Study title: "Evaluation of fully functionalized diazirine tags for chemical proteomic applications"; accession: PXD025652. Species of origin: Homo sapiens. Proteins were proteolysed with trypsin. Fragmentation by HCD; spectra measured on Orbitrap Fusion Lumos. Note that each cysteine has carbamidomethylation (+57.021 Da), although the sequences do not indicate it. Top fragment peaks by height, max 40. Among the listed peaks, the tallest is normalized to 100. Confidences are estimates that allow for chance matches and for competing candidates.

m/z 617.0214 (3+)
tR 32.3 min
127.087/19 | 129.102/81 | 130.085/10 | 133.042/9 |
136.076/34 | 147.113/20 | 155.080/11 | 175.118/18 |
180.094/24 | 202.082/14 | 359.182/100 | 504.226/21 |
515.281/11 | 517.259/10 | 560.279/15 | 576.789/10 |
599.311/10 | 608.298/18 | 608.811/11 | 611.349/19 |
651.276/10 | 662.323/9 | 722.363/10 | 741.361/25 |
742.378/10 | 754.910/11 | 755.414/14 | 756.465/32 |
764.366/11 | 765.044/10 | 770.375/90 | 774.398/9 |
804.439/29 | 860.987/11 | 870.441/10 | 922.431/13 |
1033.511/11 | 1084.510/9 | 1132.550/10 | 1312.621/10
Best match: KIVNSAQTGSFKQLTVK, probability 0.90
Calculated mass: 1848.0469 Da
Error: -2.4 ppm
Matched intensity: 24%
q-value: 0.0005
Taxon: Homo sapiens
Precursor neutral mass: 1848.042 Da
Order not fixed by the main ion series: N4-V16
Identified fragments: 129.102 y1-H2O+; 130.085 y1-NH3+; 147.113 y1+; 611.349 parent-NH3+++; 754.910 y14++; 755.414 y14++ iso1; 804.439 y15++; 860.987 y16++